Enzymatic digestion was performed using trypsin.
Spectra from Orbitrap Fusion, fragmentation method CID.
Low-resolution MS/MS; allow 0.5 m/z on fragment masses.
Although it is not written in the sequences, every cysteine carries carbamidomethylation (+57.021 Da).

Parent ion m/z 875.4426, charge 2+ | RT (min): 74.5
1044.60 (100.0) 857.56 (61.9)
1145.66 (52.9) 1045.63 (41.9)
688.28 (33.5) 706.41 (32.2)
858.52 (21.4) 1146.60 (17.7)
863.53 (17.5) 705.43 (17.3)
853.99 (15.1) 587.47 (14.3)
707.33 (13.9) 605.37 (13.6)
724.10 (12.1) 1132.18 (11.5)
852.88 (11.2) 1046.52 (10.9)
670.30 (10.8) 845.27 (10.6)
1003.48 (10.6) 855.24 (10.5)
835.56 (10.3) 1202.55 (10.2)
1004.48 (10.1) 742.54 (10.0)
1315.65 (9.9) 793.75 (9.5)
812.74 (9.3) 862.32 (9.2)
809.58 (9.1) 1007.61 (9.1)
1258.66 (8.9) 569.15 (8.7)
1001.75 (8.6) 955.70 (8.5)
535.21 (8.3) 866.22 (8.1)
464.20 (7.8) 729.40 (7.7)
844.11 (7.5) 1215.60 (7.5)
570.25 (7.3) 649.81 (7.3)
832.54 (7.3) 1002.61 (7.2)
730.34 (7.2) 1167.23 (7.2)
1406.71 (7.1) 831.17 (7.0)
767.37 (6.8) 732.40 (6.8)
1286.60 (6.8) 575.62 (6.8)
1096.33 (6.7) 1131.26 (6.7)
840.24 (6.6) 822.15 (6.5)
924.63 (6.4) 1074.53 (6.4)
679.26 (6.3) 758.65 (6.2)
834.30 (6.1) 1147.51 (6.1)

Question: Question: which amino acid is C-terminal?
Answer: The residue is arginine (R).

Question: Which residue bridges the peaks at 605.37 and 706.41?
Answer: The interval measures 101.04 and matches threonine (T), residue mass 101.05.

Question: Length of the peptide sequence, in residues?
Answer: The peptide has 17 residues.

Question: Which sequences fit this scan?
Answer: DTSMGLTPLEGLAMGTR [firm, 99%]

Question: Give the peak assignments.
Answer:
y5 535.21
y7 705.43
y10 1044.60
y11 1145.66
y12 1258.66
y13 1315.65
y14++ 724.10
y15++ 767.37
b6 605.37
b7 706.41
b12 1215.60
b13 1286.60
b6-H2O 587.47
b7-H2O 688.28
a11 1074.53
b7 13C 707.33
y11 13C 1146.60

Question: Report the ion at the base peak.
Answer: The peak at m/z 1044.60 is assigned to y10, which represents the last 10 residues (PLEGLAMGTR), charge 1+.

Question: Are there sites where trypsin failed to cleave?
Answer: No.